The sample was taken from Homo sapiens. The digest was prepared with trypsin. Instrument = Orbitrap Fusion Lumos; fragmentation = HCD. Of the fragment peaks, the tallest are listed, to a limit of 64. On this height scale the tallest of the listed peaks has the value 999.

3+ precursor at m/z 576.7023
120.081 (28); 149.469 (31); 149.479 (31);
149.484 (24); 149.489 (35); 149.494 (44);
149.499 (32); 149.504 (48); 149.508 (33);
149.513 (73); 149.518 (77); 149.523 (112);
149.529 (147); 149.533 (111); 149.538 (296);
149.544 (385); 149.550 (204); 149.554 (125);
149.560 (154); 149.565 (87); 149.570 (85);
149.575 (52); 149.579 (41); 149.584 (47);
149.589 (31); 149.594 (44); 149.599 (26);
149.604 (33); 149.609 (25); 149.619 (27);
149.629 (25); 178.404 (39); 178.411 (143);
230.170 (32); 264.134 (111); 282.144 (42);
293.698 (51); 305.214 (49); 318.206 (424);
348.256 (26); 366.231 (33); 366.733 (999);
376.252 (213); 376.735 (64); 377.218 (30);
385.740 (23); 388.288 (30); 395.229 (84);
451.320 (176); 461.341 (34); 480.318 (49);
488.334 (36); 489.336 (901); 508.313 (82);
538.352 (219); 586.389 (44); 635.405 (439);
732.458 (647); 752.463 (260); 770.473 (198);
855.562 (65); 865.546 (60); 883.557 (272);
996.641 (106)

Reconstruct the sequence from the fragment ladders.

The precursor, m/z 576.7023 with charge state 3+, has neutral mass 1727.085 Da.

y series, read from the C-terminus, beginning at water plus a proton (19.018):
y1 451.320: +432.302 = K(+304.21)
y2 538.352: +87.032 = S
y3 635.405: +97.053 = P
y4 732.458: +97.053 = P
The last y ion falls 995.63 short of MH+, which corresponds to a gap (residues unknown)

b ladder, read from the N-terminal end, beginning with a proton (1.007):
b1 376.252: +375.245 = A with the terminal +304.21
b2 489.336: +113.084 = L/I
b3 586.389: +97.053 = P
b5 770.473: +184.084 = a gap (could be P + S, in either order)
b6 883.557: +113.084 = L/I
b7 996.641: +113.084 = L/I

The steps fix (tmtpro)-ALP[gap 184.084]LLPPSK(tmtpro), where a mass stands for residues that they leave open. Mass does not tell L from I, so L stands for either.

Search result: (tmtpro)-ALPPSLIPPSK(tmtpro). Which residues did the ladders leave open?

184.084 Da is PS, whose residues add up to 184.085.
Its calculated mass is 1727.084 Da, and the precursor gives 1727.085.

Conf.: almost certain, 99%
Marked peaks: 264.134 [internal-PPS-18] | 282.144 [internal-PPS] | 305.214 [cleaved tag] | 318.206 [y(3)^2+] | 348.256 [a(1)] | 366.733 [y(4)^2+] | 376.252 [b(1)] | 395.229 [internal-LPPS] | 451.320 [y(1)] | 461.341 [a(2)] | 489.336 [b(2)] | 508.313 [internal-PPSLI] | 538.352 [y(2)] | 586.389 [b(3)] | 635.405 [y(3)] | 732.458 [y(4)] | 752.463 [b(5)-18] | 770.473 [b(5)] | 855.562 [a(6)] | 865.546 [b(6)-18] | 883.557 [b(6)] | 996.641 [b(7)]